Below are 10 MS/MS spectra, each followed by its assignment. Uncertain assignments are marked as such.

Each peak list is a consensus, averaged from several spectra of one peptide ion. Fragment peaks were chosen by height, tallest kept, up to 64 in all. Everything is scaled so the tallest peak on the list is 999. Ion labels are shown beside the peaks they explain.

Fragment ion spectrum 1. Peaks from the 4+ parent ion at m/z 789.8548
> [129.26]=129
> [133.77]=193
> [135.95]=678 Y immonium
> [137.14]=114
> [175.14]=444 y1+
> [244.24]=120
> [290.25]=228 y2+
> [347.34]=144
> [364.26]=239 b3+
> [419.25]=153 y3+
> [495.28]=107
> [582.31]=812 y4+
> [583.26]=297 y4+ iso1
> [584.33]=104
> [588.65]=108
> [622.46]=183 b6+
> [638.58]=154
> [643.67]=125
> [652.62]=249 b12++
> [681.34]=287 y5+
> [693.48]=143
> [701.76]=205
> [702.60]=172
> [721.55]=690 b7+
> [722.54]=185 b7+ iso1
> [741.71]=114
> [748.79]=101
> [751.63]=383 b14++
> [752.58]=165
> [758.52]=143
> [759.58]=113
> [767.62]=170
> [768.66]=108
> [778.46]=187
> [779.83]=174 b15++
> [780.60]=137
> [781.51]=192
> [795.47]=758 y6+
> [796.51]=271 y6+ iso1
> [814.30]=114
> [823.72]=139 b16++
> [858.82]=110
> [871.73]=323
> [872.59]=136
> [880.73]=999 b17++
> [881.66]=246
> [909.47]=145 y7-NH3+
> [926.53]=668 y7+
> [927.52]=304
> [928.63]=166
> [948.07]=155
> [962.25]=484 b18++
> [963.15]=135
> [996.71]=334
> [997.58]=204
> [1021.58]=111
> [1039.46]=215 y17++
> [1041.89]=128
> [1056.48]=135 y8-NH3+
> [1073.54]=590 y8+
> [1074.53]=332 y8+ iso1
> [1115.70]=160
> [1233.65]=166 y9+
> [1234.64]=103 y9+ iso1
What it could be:
1. LLHGSNVPC(+57.02)TSHVVGSN(+0.98)YC(+57.02)FMNVYEDR (prob. 0.90)
2. LLHGSNVPC(+57.02)TSHVVGSNYC(+57.02)FMN(+0.98)VYEDR (prob. 0.05)
Too few site-determining ions to place the modification firmly.
Modified residues: carbamidomethylation on C9, deamidation on N17 and carbamidomethylation on C19

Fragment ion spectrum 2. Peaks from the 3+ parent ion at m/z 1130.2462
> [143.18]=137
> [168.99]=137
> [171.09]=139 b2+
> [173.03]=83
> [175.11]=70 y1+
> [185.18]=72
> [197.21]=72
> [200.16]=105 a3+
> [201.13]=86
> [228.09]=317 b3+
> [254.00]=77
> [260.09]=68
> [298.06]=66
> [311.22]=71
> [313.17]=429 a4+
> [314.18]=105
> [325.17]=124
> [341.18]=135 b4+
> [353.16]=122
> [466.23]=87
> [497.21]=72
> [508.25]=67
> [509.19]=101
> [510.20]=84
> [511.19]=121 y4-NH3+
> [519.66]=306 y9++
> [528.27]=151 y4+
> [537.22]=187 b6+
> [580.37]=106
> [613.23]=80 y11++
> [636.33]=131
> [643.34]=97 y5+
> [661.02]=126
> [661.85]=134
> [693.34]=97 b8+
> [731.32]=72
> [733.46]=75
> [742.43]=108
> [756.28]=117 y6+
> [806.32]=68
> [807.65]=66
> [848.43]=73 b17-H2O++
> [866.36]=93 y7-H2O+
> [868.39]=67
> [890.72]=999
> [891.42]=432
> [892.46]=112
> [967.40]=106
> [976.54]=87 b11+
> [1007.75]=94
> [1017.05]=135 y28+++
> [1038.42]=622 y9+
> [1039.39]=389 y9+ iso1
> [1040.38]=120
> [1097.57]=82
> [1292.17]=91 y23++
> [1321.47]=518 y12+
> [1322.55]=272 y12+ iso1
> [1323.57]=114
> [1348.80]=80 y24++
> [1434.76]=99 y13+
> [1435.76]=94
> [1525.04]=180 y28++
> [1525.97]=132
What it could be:
1. LGGIPVGVIAVETQTMM(+15.99)QLIPADPGQLDSHER (prob. 0.55)
2. LGGIPVGVIAVETQTM(+15.99)MQLIPADPGQLDSHER (prob. 0.40)
Too few site-determining ions to place the modification firmly.

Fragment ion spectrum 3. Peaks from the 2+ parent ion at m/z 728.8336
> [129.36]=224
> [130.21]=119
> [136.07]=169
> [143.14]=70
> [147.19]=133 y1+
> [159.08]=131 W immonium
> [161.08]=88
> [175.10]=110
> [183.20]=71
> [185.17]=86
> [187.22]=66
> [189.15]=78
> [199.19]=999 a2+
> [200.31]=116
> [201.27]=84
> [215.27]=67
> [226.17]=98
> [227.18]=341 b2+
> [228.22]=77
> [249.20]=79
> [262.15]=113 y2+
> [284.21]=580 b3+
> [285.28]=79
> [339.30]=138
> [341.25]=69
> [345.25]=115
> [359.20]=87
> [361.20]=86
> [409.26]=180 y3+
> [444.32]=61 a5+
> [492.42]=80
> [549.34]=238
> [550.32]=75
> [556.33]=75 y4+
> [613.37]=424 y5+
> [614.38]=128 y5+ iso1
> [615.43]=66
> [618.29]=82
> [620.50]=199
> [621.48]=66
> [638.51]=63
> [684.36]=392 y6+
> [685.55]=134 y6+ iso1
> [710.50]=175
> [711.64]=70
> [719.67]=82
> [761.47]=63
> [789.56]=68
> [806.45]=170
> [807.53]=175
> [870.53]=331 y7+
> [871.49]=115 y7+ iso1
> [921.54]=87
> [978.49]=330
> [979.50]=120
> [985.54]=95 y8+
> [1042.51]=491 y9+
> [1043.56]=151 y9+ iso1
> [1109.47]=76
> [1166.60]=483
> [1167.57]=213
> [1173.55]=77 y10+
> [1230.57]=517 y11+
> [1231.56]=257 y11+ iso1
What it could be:
1. LLGMGDWAGFM(+15.99)DK (prob. 0.99)
Modified residues: oxidation on M11

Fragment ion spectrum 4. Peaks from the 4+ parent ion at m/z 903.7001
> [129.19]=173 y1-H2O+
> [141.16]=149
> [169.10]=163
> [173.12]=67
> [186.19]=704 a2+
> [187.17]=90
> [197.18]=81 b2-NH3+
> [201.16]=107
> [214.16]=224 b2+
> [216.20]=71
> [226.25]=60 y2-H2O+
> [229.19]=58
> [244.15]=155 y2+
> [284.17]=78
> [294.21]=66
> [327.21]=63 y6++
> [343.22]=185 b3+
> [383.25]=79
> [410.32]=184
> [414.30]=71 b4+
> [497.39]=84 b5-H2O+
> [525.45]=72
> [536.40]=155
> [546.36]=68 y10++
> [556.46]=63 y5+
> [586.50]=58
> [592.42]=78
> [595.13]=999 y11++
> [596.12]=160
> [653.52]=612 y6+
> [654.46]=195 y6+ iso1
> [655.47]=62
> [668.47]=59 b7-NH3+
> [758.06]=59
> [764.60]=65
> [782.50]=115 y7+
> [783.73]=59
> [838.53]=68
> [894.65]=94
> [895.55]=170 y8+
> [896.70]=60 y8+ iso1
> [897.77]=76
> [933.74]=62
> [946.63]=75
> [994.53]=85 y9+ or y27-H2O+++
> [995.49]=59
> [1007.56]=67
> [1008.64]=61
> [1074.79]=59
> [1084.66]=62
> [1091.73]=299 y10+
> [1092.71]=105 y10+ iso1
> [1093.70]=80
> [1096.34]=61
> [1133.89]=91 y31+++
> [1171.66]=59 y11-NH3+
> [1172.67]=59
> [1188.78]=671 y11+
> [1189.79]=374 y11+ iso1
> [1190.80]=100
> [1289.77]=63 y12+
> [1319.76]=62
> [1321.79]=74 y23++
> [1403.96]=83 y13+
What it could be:
1. NVEATVAATIEDKEDFTNMENTPPVIEPPSKPK (prob. 0.99)
Modified residues: none

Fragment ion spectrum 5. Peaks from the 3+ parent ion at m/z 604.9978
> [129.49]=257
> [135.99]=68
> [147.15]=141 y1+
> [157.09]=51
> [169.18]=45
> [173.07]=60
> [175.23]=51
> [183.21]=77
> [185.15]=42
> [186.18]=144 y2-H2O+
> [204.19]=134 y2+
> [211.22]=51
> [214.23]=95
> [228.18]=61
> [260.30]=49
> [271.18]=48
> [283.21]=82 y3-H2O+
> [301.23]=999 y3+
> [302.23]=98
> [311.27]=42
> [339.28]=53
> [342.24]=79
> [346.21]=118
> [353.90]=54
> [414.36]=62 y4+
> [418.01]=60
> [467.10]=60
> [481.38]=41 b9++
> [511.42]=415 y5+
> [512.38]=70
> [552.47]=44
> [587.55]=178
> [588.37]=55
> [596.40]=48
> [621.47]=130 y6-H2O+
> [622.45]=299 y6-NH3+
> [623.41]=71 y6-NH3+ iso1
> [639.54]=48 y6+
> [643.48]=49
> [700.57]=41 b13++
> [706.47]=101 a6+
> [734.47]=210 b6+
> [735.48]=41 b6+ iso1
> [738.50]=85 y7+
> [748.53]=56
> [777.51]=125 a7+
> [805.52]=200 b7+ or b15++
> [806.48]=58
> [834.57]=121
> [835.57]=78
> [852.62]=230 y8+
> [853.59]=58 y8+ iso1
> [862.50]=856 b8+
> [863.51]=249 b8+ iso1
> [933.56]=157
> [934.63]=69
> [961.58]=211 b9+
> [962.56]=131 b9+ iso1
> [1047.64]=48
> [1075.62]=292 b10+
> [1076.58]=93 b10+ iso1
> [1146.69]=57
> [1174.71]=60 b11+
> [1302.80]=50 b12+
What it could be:
1. LREMGFAGVNVQPLPGK (prob. 0.99)
Modified residues: none

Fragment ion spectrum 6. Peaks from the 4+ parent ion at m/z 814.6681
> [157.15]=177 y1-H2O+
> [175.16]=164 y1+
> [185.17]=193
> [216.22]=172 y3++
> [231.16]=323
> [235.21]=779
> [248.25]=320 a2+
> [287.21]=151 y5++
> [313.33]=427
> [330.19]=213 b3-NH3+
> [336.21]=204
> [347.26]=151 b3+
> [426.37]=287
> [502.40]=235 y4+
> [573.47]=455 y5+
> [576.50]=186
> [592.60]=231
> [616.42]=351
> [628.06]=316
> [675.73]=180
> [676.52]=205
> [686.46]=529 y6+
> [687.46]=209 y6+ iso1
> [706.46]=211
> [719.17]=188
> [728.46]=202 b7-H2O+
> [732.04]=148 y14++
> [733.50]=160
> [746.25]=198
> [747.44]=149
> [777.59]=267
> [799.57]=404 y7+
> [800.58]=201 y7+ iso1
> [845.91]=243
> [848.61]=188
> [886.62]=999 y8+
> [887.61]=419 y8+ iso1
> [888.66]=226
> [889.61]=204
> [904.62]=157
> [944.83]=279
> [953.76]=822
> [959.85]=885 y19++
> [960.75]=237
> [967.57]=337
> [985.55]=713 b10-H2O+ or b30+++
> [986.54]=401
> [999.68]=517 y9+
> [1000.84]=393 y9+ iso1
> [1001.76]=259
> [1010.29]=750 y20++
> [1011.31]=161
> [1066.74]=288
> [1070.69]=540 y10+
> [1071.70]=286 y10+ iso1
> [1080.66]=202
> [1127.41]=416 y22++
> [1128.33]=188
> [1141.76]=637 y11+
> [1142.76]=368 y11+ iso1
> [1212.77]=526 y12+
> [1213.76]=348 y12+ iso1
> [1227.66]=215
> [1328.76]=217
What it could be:
1. QFASQALAADPHTPGADDLHAAAISLLAAQQR (prob. 0.99)
Modified residues: none

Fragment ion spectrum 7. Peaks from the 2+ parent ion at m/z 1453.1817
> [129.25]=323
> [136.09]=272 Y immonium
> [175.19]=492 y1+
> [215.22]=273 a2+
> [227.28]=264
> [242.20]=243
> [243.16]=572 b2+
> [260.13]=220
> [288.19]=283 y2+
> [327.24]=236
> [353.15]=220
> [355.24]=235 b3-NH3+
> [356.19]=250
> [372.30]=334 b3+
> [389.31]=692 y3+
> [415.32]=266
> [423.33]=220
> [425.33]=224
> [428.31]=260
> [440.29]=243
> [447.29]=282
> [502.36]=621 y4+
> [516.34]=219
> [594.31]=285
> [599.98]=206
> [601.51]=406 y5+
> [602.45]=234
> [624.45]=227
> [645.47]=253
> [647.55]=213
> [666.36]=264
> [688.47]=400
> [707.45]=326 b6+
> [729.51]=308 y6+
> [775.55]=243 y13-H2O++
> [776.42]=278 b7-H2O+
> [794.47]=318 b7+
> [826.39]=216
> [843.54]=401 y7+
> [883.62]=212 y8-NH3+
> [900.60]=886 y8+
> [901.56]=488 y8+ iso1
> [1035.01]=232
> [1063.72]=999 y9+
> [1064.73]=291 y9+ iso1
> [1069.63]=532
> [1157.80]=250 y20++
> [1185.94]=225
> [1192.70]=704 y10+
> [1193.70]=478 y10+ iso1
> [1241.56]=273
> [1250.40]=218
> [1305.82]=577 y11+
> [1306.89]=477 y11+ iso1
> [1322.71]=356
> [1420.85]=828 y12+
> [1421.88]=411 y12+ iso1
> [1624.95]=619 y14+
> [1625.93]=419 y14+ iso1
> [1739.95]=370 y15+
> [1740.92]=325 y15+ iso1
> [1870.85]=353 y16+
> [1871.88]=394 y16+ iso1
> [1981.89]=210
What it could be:
1. LEEYGDSIQMDGFDIEYGNQVLTLR (prob. 0.99)
Modified residues: none

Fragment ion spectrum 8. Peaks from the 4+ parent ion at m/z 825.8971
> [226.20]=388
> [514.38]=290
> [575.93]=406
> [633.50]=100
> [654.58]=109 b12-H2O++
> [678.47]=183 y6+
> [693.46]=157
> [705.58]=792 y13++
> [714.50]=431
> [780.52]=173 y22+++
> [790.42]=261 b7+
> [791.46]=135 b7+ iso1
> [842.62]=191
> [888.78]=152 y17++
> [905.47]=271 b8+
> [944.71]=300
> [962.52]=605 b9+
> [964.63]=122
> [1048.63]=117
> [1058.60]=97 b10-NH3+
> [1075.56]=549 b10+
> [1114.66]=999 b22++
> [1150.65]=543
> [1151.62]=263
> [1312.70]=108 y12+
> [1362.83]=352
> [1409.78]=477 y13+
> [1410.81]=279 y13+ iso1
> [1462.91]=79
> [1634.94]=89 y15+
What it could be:
1. RDFADNAN(+0.98)GLYSAQAAPKPPAAMYTITEGMK (prob. 0.80)
2. RDFADN(+0.98)ANGLYSAQAAPKPPAAMYTITEGMK (prob. 0.10)
Too few site-determining ions to place the modification firmly.

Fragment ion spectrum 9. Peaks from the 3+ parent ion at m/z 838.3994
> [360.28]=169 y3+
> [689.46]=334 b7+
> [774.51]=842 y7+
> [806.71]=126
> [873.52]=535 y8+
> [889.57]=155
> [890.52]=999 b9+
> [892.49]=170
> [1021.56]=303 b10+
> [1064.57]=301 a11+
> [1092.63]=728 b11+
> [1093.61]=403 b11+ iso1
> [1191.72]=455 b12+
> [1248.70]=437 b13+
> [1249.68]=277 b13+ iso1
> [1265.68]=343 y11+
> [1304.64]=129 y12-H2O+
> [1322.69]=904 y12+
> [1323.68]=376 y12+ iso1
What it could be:
1. RAGGTVFSNMAVGYNN(+0.98)VDVEAANR (prob. 0.65)
2. RAGGTVFSNMAVGYN(+0.98)NVDVEAANR (prob. 0.25)
Too few site-determining ions to place the modification firmly.

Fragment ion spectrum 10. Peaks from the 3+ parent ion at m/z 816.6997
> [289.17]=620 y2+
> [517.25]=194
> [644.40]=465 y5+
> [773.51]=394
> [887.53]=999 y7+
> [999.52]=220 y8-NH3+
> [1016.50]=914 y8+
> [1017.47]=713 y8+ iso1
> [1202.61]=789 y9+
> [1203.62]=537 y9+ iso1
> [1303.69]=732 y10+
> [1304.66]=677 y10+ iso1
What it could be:
1. MQQGDGTEAQVTWEDQQNINR (prob. 0.90)
Modified residues: none

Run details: Sample source (organism): Zea mays. Fragmented by HCD. MS2 resolution: low (0.5 m/z tolerance).